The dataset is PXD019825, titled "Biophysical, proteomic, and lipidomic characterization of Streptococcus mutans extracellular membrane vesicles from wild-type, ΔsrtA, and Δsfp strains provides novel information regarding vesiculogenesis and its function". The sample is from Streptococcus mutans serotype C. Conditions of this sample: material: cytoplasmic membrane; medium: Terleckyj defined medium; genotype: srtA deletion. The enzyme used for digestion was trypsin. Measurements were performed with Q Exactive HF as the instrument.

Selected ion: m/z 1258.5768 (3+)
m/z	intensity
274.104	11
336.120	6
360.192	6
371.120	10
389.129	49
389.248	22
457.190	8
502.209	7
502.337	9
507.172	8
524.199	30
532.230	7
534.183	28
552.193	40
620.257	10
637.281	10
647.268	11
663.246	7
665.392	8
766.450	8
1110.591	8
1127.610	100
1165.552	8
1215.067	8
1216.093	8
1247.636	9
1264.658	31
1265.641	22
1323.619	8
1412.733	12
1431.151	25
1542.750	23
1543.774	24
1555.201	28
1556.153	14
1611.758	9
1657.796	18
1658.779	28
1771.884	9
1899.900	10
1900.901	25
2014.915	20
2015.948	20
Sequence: no peptide assigned